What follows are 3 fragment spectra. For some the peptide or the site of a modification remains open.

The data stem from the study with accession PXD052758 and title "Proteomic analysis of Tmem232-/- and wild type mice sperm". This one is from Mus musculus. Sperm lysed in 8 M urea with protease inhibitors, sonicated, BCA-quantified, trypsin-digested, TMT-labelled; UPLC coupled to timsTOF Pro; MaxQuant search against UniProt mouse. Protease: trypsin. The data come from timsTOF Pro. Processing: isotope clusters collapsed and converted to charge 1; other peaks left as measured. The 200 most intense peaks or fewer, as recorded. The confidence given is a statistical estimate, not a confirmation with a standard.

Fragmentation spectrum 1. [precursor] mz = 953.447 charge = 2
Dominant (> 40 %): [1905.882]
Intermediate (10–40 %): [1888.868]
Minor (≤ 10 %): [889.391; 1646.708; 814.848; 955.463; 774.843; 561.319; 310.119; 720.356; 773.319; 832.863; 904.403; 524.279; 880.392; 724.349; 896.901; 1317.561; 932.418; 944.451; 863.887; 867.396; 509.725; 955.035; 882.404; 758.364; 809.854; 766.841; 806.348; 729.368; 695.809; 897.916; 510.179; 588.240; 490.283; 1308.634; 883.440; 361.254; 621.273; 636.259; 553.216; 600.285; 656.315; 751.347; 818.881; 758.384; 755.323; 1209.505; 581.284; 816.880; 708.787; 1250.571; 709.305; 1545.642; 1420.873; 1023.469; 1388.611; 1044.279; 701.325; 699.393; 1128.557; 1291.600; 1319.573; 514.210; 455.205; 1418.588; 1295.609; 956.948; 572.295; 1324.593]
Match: unidentified
Measured neutral mass: 1904.879 Da

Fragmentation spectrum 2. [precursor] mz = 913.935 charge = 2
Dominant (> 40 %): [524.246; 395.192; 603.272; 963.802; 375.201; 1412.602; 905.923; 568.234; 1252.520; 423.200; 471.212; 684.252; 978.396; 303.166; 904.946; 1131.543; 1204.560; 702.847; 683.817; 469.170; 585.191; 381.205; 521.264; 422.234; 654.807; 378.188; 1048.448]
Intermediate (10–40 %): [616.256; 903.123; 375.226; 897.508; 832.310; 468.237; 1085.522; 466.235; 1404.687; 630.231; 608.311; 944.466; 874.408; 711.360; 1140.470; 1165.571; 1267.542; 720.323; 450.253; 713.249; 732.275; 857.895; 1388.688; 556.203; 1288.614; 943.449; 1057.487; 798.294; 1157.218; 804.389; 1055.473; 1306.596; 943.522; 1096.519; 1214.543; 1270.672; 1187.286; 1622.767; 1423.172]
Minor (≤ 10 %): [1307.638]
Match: GFAFVTFDDHDTVDKI
Chance of being right: 0.40
Not ruled out: -
Measured neutral mass: 1825.855 Da
Assignments:
| m/z | ion |
|---|---|
| 375.226 | y3 |
| 423.200 | b4 |
| 702.847 | y12++ |
| 904.946 | precursor-H2O++ |
| 1057.487 | y9 |
| 1204.560 | y10 |
| 1252.520 | b11 |
| 1404.687 | y12 |
| 1622.767 | y14 |

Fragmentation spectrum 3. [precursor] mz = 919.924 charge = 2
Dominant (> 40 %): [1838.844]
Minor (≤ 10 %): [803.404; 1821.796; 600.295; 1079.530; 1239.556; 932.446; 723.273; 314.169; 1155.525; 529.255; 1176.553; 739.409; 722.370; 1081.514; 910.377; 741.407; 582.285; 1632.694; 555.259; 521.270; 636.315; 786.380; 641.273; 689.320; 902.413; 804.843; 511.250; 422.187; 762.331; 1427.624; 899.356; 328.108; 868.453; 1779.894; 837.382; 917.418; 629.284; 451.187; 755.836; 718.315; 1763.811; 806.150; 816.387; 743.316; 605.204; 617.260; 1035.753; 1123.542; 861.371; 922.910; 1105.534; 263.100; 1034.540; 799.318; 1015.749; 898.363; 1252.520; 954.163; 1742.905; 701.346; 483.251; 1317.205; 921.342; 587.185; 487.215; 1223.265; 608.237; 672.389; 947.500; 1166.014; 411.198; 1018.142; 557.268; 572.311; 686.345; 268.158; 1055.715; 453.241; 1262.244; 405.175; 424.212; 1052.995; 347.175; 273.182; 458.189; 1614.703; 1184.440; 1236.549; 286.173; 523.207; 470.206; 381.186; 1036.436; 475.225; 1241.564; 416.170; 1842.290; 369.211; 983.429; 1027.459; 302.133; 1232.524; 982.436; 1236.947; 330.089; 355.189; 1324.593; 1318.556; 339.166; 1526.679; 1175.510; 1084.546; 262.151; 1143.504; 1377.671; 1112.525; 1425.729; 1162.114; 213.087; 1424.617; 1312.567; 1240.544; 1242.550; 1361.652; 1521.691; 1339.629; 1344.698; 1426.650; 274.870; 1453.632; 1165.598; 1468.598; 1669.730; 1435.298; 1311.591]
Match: AEITNAC(cam)FEPANQM(ox)VK
Chance of being right: 0.60
Not ruled out: AEITNAC(cam)FEP(ox)ANQMVK 0.30
The fragments leave the site open.
Measured neutral mass: 1837.833 Da
Assignments, assuming the first:
| m/z | ion |
|---|---|
| 286.173 | a3 |
| 314.169 | b3 |
| 511.250 | b5-H2O |
| 521.270 | y4 |
| 529.255 | b5 |
| 582.285 | b6-H2O |
| 600.295 | b6 |
| 689.320 | y6-NH3 |
| 739.409 | y7-CH4SO |
| 786.380 | y7-NH3 |
| 803.404 | y7 |
| 868.453 | y8-CH4SO |
| 932.446 | y8 |
| 1036.436 | b9 |
| 1318.556 | b12 |
| 1424.617 | y12 |